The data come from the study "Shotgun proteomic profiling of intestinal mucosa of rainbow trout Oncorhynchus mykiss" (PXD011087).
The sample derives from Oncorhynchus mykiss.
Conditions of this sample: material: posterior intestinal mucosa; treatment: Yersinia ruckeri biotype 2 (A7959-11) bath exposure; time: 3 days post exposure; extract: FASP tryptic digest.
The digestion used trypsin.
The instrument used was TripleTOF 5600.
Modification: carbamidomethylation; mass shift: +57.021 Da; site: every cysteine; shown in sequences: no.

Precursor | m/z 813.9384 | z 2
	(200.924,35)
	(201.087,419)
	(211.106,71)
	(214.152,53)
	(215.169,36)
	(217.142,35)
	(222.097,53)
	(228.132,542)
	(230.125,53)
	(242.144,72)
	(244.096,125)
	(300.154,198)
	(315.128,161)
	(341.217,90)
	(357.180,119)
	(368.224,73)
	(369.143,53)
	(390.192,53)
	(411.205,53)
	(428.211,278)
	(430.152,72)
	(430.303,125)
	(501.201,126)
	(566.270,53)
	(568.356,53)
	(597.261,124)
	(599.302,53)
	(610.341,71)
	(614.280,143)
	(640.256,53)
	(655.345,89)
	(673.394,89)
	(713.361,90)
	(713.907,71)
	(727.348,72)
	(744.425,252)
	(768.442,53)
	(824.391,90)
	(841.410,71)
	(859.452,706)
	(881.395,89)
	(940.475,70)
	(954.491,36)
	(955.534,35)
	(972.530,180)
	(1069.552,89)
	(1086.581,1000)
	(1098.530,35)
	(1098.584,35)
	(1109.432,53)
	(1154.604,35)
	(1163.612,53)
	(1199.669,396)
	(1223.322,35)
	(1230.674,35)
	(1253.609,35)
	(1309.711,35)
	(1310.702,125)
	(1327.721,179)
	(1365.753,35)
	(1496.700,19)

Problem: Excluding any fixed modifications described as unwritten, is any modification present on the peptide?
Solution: No.

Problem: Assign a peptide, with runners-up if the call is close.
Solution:
- AEVQINIDANEAIVK - 99%

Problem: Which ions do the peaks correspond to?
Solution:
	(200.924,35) ?
	(201.087,419) b2+
	(211.106,71) ?
	(214.152,53) ?
	(215.169,36) ?
	(217.142,35) ?
	(222.097,53) ?
	(228.132,542) internal-VQ
	(230.125,53) ?
	(242.144,72) ?
	(244.096,125) ?
	(300.154,198) b3+
	(315.128,161) internal-ANE
	(341.217,90) internal-VQI
	(357.180,119) internal-EVQ
	(368.224,73) ?
	(369.143,53) ?
	(390.192,53) ?
	(411.205,53) ?
	(428.211,278) b4+
	(430.152,72) ?
	(430.303,125) y4+
	(501.201,126) ?
	(566.270,53) ?
	(568.356,53) ?
	(597.261,124) ?
	(599.302,53) ?
	(610.341,71) ?
	(614.280,143) ?
	(640.256,53) ?
	(655.345,89) b6+
	(673.394,89) y6+
	(713.361,90) ?
	(713.907,71) y13++
	(727.348,72) ?
	(744.425,252) y7+
	(768.442,53) ?
	(824.391,90) ?
	(841.410,71) ?
	(859.452,706) y8+
	(881.395,89) ?
	(940.475,70) ?
	(954.491,36) b9+
	(955.534,35) ?
	(972.530,180) y9+
	(1069.552,89) y10-NH3+
	(1086.581,1000) y10+
	(1098.530,35) ?
	(1098.584,35) ?
	(1109.432,53) ?
	(1154.604,35) ?
	(1163.612,53) ?
	(1199.669,396) y11+
	(1223.322,35) ?
	(1230.674,35) ?
	(1253.609,35) ?
	(1309.711,35) y12-H2O+
	(1310.702,125) y12-NH3+
	(1327.721,179) y12+
	(1365.753,35) ?
	(1496.700,19) ?

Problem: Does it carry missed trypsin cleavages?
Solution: Missed sites: 0.

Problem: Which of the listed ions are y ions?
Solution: y4, y6, y7, y8, y9, y10, y11, y12 and y13.